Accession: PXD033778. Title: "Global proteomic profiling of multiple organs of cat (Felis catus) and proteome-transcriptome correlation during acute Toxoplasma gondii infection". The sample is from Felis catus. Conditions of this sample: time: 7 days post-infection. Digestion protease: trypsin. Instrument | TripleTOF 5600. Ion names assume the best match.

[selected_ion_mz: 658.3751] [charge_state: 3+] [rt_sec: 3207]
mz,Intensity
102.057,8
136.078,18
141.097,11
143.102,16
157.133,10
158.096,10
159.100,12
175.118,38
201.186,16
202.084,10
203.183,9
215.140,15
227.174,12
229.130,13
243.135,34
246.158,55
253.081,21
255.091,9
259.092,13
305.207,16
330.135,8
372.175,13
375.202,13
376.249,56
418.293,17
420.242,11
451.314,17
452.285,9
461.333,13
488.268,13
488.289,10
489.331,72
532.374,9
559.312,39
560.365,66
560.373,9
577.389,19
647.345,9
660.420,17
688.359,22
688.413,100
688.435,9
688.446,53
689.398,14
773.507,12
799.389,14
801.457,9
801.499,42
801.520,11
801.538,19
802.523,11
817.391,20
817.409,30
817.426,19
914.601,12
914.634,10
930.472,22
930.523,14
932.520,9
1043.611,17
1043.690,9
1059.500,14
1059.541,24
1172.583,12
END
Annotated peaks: 489.331 = b2, 376.249 = b1, 246.158 = y2, 559.312 = y5, 175.118 = y1, 817.409 = y7, 1059.541 = y9, 688.359 = y6, 930.472 = y8, 799.389 = y7-H2O, 229.130 = y2-NH3, 375.202 = y3, 461.333 = a2, 914.601 = b6, 802.523 = b5 iso1, 801.520 = b5, 158.096 = y1-NH3, 488.289 = y4, 532.374 = a3, 688.435 = b4, 560.373 = b3, 102.057 = immonium E
ID: [iTRAQ8plex]-ALAQLLELEEALEAR, probability 99%
Mods: an iTRAQ 8-plex tag on the N-terminus; Molecular formula: C80[13C]7H149N22[15N]O28; Calculated monoisotopic mass: 1972.1148 Da; Error: -5.7 ppm; Intensity explained: 39%; Bond coverage: 14 of 14; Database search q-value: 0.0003; Taxon: Felis catus; Order not shown by the fragments: none